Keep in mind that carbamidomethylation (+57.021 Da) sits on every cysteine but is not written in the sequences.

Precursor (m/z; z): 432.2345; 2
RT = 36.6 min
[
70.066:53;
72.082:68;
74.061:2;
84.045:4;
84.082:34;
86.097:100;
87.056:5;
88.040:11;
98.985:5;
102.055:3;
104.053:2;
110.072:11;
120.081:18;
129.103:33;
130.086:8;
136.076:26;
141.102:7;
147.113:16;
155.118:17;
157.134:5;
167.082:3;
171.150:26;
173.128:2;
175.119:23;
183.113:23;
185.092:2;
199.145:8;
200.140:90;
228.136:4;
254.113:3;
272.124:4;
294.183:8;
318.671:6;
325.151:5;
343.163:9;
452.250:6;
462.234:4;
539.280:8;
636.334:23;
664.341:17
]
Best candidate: NLPSSAFK [near certain, 98%]
Chemical formula: C39H62N10O12; Error: -0.5 ppm; Explained intensity: 62%; Cleavages seen: 5 of 7; Residues whose order the peaks leave open: N1-L2, S5-A6
Ions assigned: 86.097 [imm. L/I] | 200.140 [a2] | 70.066 [imm. P] | 84.082 [imm. K-NH3] | 129.103 [y1-H2O] | 636.334 [y6] | 120.081 [imm. F] | 147.113 [y1] | 343.163 [int PSSA] | 539.280 [y5] | 130.086 [y1-NH3] | 294.183 [y2] | 318.671 [y6^2] | 452.250 [y4] | 87.056 [a1] | 228.136 [b2] | 272.124 [int PSS] | 254.113 [int PSS-H2O] | 167.082 [int PS-H2O] | 185.092 [int PS]

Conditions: The sample material stems from Arabidopsis thaliana. The sample: strain: Col-0; material: roots; treatment: naphthyl acetic acid; dose: 5 µM; time: 3 days after treatment (17 days growth); medium: 0.3x Murashige and Skoog, 1% sucrose, liquid; extract: anti-GFP co-immunoprecipitation of crosslinked microsomes. Protein digestion was performed with trypsin. Which instrument? Q Exactive.